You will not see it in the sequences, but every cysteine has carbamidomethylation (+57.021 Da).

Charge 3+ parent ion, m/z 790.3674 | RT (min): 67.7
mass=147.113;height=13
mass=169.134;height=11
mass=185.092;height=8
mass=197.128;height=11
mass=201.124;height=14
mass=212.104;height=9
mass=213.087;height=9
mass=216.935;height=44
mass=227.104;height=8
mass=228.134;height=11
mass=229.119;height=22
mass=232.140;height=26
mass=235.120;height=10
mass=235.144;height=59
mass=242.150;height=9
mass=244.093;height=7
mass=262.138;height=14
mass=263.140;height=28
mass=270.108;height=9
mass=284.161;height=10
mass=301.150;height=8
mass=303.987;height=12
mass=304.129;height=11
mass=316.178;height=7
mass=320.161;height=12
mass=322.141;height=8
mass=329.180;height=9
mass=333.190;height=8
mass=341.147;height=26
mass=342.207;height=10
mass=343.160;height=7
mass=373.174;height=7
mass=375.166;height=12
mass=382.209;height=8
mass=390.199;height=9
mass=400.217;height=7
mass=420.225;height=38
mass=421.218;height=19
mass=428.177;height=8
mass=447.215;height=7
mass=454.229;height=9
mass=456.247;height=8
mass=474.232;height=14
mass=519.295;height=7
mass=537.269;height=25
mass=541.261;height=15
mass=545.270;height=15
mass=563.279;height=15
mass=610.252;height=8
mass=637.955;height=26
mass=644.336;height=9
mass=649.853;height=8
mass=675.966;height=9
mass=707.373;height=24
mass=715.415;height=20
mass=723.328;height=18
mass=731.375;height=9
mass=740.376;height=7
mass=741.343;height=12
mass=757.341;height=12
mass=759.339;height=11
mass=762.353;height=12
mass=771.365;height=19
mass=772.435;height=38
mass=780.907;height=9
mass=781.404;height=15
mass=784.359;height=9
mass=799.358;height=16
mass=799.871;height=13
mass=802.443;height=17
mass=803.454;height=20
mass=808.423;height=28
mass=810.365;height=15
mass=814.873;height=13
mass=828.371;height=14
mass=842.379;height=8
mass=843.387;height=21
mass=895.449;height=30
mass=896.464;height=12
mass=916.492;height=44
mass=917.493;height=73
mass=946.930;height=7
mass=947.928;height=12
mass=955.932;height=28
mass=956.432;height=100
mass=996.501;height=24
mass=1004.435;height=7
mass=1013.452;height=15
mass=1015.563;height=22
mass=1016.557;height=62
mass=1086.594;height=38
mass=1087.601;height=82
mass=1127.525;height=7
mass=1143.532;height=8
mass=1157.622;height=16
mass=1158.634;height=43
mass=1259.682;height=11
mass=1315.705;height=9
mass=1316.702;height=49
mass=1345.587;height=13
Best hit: EASPDQISPVSDM(+15.99)TSTGLFQDK (confident, 99%)
Modifications: oxidation on M13
Calculated mass: 2368.0740 Da
Precursor mass error: +2.7 ppm
Share of listed intensity explained: 18%
Backbone bonds with an ion: 12 of 21
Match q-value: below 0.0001
Source protein: Microtubule associated protein 1B (MAP1B, A0A3Q1MTY6)
Organism: Bos taurus
Measured neutral mass: 2368.080 Da
Order taken from the database: E1-I7, P9-V10, S11-D12, G17-L18
Ion assignments: y8 = 895.449, y7 = 808.423, y4 = 537.269, y9 = 996.501, y6 = 707.373, y14²⁺ = 771.365, b7-H2O = 723.328, b8-H2O = 810.365, b8 = 828.371, y2 = 262.138, y1 = 147.113, y12 = 1345.587, y15²⁺ = 814.873, y14-H2O²⁺ = 762.353, b7 = 741.343, prec-H2O³⁺ = 784.359, b3-H2O = 270.108, y3 = 390.199, y10 = 1143.532, b6-H2O = 610.252, y3-NH3 = 373.174
Probably co-isolated: VYGTAAVNSPVVSWK (2+), giving b2 = 263.140, b3 = 320.161, y2 = 333.190, y3 = 420.225, y4 = 519.295, b6 = 563.279, y6 = 715.415, y7 = 802.443, y8 = 916.492, y9 = 1015.563, y10 = 1086.594, y13 = 1315.705

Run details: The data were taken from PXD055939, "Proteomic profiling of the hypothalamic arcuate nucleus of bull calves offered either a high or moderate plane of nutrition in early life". The sample derives from Bos taurus. The study asks how a high versus moderate plane of nutrition from 2 to 12 weeks of age affects the proteome of the hypothalamic arcuate nucleus in dairy bull calves, in the context of earlier reproductive development. Arcuate nucleus tissue was collected at 12 weeks of age from calves in both diet groups and analysed by label-free proteomics, alongside miRNA and mRNA sequencing. Sample conditions: material: hypothalamic arcuate nucleus. Enzyme used for proteolysis: trypsin. Spectra from Q Exactive HF, fragmentation method HCD.